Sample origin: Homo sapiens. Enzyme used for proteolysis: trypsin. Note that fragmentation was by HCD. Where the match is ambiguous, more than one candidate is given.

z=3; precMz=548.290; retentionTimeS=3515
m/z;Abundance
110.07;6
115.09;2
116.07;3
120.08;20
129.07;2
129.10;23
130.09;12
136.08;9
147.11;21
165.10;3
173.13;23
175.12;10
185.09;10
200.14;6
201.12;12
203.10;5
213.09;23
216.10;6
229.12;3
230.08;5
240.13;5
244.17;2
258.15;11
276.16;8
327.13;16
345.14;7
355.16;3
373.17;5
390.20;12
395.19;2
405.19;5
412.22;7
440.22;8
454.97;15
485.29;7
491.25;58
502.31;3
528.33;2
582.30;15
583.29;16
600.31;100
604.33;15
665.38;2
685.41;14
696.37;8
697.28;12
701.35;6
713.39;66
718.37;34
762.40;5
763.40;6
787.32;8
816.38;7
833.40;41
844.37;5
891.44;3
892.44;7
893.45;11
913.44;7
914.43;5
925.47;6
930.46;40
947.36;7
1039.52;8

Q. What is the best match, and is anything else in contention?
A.
1. KREADLPDNITNEK	90%

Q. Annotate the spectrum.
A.
* 129.10 = y1-H2O
* 130.09 = y1-NH3
* 147.11 = y1
* 185.09 = internal PD-CO
* 201.12 = internal DL-CO
* 213.09 = internal PD
* 216.10 = internal TN
* 229.12 = internal DL
* 230.08 = internal DN
* 258.15 = y2-H2O
* 276.16 = y2
* 327.13 = internal PDN
* 345.14 = internal TNE
* 373.17 = y3-NH3
* 390.20 = y3
* 440.22 = internal LPDN
* 485.29 = b4
* 491.25 = y4
* 582.30 = b5-H2O
* 583.29 = b5-NH3
* 600.31 = b5
* 604.33 = y5
* 696.37 = b6-NH3
* 701.35 = y6-NH3
* 713.39 = b6
* 718.37 = y6
* 816.38 = y7-NH3
* 833.40 = y7
* 925.47 = b8
* 930.46 = y8
* 1039.52 = b9

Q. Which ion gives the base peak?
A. The identity of the m/z 600.31 peak is b5: the first 5 residues (KREAD), charge 1+.